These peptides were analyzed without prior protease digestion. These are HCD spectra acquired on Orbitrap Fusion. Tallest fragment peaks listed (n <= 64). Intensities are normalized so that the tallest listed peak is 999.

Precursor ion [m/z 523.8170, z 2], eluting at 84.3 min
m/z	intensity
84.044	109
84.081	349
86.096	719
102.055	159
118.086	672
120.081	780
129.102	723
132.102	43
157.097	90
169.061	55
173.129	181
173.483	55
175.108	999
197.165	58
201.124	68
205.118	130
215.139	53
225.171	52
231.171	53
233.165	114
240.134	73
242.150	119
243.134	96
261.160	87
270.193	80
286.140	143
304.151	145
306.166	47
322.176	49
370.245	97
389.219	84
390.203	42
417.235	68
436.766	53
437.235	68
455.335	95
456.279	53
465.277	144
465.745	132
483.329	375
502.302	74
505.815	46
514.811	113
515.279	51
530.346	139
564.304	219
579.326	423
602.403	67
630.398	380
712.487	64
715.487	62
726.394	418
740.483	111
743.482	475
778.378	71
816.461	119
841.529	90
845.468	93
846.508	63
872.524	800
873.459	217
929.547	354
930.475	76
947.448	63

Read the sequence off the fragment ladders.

The precursor has m/z 523.8170 and charge 2+, which gives a neutral mass of 1045.619 Da.

y series, read from the C-terminus, starting from water plus a proton (19.018):
y1 118.086: +99.068 = V
y2 175.108: +57.022 = G
y3 304.151: +129.043 = E
y4 417.235: +113.084 = L/I
y5 564.304: +147.069 = F
End of the y ladder to MH+: 482.32 = residues left unassigned

The b ladder begins at 1.007 (a proton) and is read from the N-terminus:
b(n) 370.245: +369.238 = residues left unassigned
b(n) 483.329: +113.084 = L/I
b(n) 630.398: +147.069 = F
b(n) 743.482: +113.084 = L/I
b(n) 872.524: +129.042 = E
b(n) 929.547: +57.023 = G
Gap between the last b ion and the whole peptide (MH+, less water): 99.07 = V

These singly charged ions give only part of the sequence: [369.238]LFLEGV. L is written for L/I.

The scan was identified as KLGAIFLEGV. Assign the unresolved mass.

The gap of 369.238 is KLGA, calculated 369.238.
The peptide's calculated mass is 1045.617 Da.

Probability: 99%
Fragment ions: 118.086 -> y1, 175.108 -> y2, 304.151 -> y3, 417.235 -> y4, 564.304 -> y5, 370.245 -> b4, 483.329 -> b5, 630.398 -> b6, 743.482 -> b7, 872.524 -> b8, 436.766 -> b8++, 929.547 -> b9, 465.277 -> b9++, 157.097 -> y2-H2O, 286.140 -> y3-H2O, 233.165 -> b5-H2O++, 455.335 -> a5, 602.403 -> a6, 715.487 -> a7, 514.811 -> parent-H2O++, 215.139 -> internal LE-CO, 242.150 -> internal LGA, 243.134 -> internal LE, 261.160 -> internal IF, 389.219 -> internal GAIF, 390.203 -> internal FLE, 84.044 -> imm(E-H2O), 84.081 -> imm(K-NH3), 86.096 -> imm(L/I), 102.055 -> imm(E), 120.081 -> imm(F)
Looks chimeric with: RLPPDFFGV (2+), giving 270.193 -> b2, 322.176 -> y3, 579.326 -> b5, 726.394 -> b6, 778.378 -> y7, 873.459 -> b7